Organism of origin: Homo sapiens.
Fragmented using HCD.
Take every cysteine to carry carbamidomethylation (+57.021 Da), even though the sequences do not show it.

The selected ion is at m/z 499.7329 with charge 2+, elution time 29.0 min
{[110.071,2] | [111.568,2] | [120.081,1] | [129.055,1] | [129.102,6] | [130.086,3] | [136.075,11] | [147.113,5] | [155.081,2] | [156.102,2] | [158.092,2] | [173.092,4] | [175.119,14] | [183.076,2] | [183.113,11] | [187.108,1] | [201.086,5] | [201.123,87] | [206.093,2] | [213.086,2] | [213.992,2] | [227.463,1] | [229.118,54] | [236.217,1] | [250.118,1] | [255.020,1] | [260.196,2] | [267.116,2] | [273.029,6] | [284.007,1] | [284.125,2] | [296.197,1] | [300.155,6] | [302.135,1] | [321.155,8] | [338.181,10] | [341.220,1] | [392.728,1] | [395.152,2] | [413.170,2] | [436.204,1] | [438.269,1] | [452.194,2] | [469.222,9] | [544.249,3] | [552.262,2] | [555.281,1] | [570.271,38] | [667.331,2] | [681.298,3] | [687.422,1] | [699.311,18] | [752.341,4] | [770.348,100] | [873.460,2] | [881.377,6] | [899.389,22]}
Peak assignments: 175.119 y1 | 338.181 y2 | 469.222 y3 | 570.271 y4 | 699.311 y5 | 770.348 y6 | 899.389 y7 | 229.118 b2 | 300.155 b3 | 158.092 y1-NH3 | 321.155 y2-NH3 | 452.194 y3-NH3 | 552.262 y4-H2O | 681.298 y5-H2O | 752.341 y6-H2O | 881.377 y7-H2O | 201.123 a2 | 173.092 int. EA-CO | 183.076 int. EA-H2O | 201.086 int. EA | 284.125 int. AET-H2O | 302.135 int. AET | 136.075 imm Y
Interpretation: VEAETMYR
Estimated confidence: 0.99
Modified residues: none
Theoretical neutral mass: 997.4539 Da
Precursor mass error: -2.6 ppm
Matched intensity: 84%
Bonds covered: 7 of 7
Measured neutral mass: 997.451 Da
Residues whose order the peaks leave open: none